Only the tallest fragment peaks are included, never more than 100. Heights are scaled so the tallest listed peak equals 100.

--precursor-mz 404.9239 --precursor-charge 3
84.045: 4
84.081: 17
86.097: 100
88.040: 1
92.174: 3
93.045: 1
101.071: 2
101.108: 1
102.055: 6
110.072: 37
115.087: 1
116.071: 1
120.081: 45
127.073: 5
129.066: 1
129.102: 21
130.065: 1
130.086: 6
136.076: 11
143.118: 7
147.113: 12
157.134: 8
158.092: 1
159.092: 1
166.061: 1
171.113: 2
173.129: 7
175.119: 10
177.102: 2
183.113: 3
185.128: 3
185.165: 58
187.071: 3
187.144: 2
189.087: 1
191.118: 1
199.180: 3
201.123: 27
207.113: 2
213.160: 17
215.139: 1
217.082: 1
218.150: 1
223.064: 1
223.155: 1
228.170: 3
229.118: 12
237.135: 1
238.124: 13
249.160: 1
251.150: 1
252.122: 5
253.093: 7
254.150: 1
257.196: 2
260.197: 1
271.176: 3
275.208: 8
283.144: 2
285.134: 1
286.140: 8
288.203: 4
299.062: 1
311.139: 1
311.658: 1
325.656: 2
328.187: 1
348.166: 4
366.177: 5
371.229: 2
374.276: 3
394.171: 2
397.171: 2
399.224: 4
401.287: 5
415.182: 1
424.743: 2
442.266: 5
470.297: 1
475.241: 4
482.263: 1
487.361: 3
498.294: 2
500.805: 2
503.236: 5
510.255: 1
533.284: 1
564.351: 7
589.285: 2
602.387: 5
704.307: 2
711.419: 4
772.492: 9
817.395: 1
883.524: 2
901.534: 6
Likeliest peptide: VIVEGIN(+0.98)LVKK
Posterior probability: 99%
Modifications: deamidation on N7 | Precursor mass error: +0.8 ppm | Matched intensity: 49% | Cleavages seen: 9 of 10 | Protein: Large ribosomal subunit protein uL24 (rplX, B6EPT6) | Position in protein: 34-44 | Taxon: Aliivibrio salmonicida | Observed mass: 1211.750 Da | Residues the ladder does not order: V1-I2
Identified fragments:
y1: 147.113
y2: 275.208
y3: 374.276
y4: 487.361
y5: 602.387
y7: 772.492
y8: 901.534
y9 2+: 500.805
b2: 213.160
b5: 498.294
y1-H2O: 129.102
y1-NH3: 130.086
y2-H2O: 257.196
y8-H2O: 883.524
y8-H2O 2+: 442.266
a2: 185.165
a5: 470.297
int(VEG): 286.140
int(N(+0.98)LV): 328.187
int(IVEG): 399.224
int(EGIN(+0.98)): 415.182
Imm-E-H2O: 84.045
Imm-K-NH3: 84.081
Imm-L/I: 86.097
Imm-K: 101.108
Imm-E: 102.055

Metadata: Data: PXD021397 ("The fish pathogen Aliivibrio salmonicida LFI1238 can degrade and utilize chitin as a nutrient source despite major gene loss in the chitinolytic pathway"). The sample was obtained from Aliivibrio salmonicida LFI1238. The sample: strain: LFI1238; medium: minimal medium with 1% beta-chitin as sole carbon source; time: mid-exponential phase. The proteins had been digested by trypsin. Instrument: Q Exactive, HCD.